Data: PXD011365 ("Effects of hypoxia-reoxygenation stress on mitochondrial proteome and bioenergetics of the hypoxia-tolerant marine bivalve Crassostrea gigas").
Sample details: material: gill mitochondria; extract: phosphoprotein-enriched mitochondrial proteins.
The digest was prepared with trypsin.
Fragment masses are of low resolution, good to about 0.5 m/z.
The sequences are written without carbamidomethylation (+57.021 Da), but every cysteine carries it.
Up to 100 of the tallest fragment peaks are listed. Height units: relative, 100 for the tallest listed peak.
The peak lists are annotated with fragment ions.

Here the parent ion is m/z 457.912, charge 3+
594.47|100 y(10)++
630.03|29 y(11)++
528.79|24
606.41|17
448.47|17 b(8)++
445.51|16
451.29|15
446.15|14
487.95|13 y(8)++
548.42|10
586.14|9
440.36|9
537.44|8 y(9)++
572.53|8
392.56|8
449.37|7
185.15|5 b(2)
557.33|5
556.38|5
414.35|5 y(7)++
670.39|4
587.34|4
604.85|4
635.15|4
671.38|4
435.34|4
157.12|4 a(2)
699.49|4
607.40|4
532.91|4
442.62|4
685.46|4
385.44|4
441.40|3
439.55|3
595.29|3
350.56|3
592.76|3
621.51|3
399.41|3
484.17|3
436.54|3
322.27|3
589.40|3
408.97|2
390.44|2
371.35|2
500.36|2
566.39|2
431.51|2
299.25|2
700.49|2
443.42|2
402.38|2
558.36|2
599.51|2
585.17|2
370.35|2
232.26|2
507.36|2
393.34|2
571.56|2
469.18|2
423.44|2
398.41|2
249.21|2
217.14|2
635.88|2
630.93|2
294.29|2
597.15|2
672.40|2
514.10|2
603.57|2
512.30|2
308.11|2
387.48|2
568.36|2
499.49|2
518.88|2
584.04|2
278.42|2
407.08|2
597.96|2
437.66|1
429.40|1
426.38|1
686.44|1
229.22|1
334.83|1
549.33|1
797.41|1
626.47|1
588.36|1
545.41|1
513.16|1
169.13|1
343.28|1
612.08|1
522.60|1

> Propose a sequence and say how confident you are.
- LANVFVNHCGLK: 99%

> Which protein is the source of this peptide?
medium-chain acyl-CoA ligase (A0A8W8JF63), residues 136 to 147; number of other genes with the same peptide: 1.